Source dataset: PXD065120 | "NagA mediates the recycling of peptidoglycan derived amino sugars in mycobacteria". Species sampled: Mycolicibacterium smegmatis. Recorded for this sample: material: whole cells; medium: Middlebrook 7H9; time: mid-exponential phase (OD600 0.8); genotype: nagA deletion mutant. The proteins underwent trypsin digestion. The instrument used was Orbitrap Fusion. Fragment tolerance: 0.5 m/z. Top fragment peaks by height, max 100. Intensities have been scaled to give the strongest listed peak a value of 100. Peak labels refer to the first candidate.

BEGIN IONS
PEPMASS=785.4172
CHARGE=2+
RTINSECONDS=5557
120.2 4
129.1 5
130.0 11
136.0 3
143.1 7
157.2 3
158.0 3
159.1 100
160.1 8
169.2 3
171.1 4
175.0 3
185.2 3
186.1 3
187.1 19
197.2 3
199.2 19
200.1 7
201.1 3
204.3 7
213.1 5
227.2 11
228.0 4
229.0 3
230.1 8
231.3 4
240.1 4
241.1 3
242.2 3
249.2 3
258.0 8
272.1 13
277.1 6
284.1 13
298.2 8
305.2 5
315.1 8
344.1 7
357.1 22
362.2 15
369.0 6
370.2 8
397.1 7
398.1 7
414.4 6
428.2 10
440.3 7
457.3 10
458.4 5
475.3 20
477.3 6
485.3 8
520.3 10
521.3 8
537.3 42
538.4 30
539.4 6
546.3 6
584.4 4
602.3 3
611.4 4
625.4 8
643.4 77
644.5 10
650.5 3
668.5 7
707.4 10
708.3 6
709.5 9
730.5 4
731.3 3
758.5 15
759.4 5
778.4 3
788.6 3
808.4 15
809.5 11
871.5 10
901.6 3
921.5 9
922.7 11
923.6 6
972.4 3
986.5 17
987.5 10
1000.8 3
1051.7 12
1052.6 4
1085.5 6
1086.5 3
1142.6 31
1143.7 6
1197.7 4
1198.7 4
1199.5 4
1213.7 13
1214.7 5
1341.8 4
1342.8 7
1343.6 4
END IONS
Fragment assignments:
m/z 159.1: Imm-W
m/z 643.4: y7
m/z 1142.6: y12
m/z 357.1: b3
m/z 475.3: y5
m/z 187.1: y2-NH3
m/z 986.5: y10
m/z 362.2: y4
m/z 758.5: y8
m/z 1213.7: y13
m/z 130.0: y1-NH3
m/z 428.2: b4
m/z 871.5: y9
m/z 987.5: y10 M+1
m/z 644.5: y7 M+1
m/z 457.3: a5 or y5-H2O
m/z 625.4: y7-H2O
m/z 485.3: b5
m/z 143.1: a2
m/z 204.3: y2
m/z 344.1: y4-H2O
m/z 546.3: y6
m/z 1085.5: y11
m/z 1143.7: y12 M+1
m/z 1214.7: y13 M+1
m/z 129.1: y1-H2O
m/z 305.2: y3
m/z 759.4: y8 M+1
m/z 584.4: b6
m/z 171.1: b2
m/z 1086.5: y11 M+1
m/z 186.1: y2-H2O
Sequence: GLWAGVDIDPALGTGK
Confidence: high, 99%
Modified residues: none | Formula: C71H112N18O22 | Intensity explained: 50% | Cleavages seen: 13 of 15 | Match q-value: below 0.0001 | Neutral mass: 1568.820 Da